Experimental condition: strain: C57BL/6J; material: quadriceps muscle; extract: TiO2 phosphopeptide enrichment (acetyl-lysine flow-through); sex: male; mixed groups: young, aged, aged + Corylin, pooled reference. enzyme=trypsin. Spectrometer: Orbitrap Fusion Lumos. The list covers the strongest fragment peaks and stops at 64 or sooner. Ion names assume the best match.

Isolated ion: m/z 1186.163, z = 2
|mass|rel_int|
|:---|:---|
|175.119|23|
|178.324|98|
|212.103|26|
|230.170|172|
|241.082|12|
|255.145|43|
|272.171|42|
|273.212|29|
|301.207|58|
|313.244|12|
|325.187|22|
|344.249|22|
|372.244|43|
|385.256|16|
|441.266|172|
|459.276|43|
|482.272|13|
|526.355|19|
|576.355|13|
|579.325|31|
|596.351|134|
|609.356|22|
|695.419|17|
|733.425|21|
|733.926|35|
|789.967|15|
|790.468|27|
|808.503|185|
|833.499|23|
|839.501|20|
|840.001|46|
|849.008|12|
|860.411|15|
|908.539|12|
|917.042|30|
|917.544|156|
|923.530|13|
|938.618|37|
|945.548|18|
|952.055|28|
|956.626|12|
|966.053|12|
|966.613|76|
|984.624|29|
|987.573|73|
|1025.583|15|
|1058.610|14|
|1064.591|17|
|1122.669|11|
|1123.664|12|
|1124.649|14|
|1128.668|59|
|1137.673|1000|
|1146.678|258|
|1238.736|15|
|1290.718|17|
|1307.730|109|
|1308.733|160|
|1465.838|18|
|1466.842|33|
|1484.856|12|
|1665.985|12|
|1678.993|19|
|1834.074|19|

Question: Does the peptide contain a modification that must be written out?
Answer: Yes. What should be reported: a TMT 6/10/11-plex tag on the N-terminus, phosphorylation on S3 and a TMT 6/10/11-plex tag on K6.

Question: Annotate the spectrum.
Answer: 175.119 y1 +R; 272.171 y2 +P; 385.256 y3 +L; 596.351 y5 +PN; 695.419 y6 +V; 808.503 y7 +L; 923.530 y8 +D; 1307.730 y12; 917.042 y15++ +PAK(+229.16); 301.207 b1 +(+229.16)-A; 372.244 b2 +A; 1064.591 b6; 255.145 y2-NH3; 482.272 y4-NH3; 579.325 y5-NH3; 441.266 b3-H3PO4; 609.356 b5-H3PO4; 966.613 b6-H3PO4; 1465.838 b11-H3PO4; 733.425 b11-H3PO4++; 789.967 b12-H3PO4++; 839.501 b13-H3PO4++; 273.212 a1; 344.249 a2; 325.187 int(PNL); 526.355 int(PAK(+229.16)); 230.170 whole tag; 733.926 b11-H3PO4++ isotope; 790.468 b12-H3PO4++ isotope; 1308.733 y12 isotope

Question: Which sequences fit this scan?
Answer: (+229.16)-AAS(+79.97)PAK(+229.16)PSSLDLVPNLPR - 99%

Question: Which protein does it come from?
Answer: Synaptopodin (Synpo, Q8CC35), residues 831 to 848.

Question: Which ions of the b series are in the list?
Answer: b1, b2 and b6.

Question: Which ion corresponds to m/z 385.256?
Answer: m/z 385.256 = y3; the last 3 residues (LPR), charge 1+.